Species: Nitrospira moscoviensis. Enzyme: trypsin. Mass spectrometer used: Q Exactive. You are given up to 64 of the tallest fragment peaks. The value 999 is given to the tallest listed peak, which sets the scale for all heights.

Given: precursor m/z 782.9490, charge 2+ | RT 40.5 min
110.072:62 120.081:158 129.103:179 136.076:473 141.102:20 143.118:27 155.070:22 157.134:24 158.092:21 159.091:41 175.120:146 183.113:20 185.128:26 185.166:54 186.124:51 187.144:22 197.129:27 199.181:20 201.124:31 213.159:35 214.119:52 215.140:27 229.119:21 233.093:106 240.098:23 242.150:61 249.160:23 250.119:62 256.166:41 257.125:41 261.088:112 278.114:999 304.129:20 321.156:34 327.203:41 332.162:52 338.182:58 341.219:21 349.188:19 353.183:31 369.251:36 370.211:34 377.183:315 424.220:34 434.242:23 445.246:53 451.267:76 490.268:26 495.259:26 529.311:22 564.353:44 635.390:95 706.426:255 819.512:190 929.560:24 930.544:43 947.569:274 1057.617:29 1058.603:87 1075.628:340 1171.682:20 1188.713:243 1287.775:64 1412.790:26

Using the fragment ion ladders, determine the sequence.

The 2+ precursor at m/z 782.9490 corresponds to a neutral mass of 1563.883 Da.

Take water plus a proton (19.018) as the start and read the y series from the C-terminus:
y1 175.120: +156.102 = R
y2 338.182: +163.062 = Y
y3 451.267: +113.085 = L/I
y4 564.353: +113.086 = L/I
y5 635.390: +71.037 = A
y6 706.426: +71.036 = A
y7 819.512: +113.086 = L/I
y8 947.569: +128.057 = Q
y9 1075.628: +128.059 = Q
y10 1188.713: +113.085 = L/I
y11 1287.775: +99.062 = V
Final y -> MH+: 277.12 = possibly N + Y (order not shown)

b series, read from the N-terminus, beginning at a proton (1.007):
b2 278.114: +277.107 = possibly N + Y (order not shown)
b3 377.183: +99.069 = V
b4 490.268: +113.085 = L/I

Result: [277.107]VLQQLAALLYR, incomplete where a mass is shown. Leu and Ile weigh the same, so both are written L.

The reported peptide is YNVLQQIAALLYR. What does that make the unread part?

Gap 277.107 -> YN (277.106)
The peptide's calculated mass is 1563.877 Da.

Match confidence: very high
Peak annotations: 175.120 y1 +R | 338.182 y2 +Y | 451.267 y3 +L | 564.353 y4 +L | 635.390 y5 +A | 706.426 y6 +A | 819.512 y7 +I | 947.569 y8 +Q | 1075.628 y9 +Q | 1188.713 y10 +L | 1287.775 y11 +V | 278.114 b2 +YN | 377.183 b3 +V | 490.268 b4 +L | 158.092 y1-NH3 | 321.156 y2-NH3 | 434.242 y3-NH3 | 930.544 y8-NH3 | 1058.603 y9-NH3 | 1171.682 y10-NH3 | 261.088 b2-NH3 | 250.119 a2 | 349.188 a3 | 157.134 internal IA-CO | 185.128 internal IA | 185.166 internal VL-CO | 186.124 internal NV-CO | 213.159 internal VL | 214.119 internal NV | 242.150 internal LQ | 256.166 internal IAA | 257.125 internal QQ | 327.203 internal NVL | 341.219 internal VLQ | 369.251 internal IAAL | 370.211 internal LQQ | 136.076 imm(Y)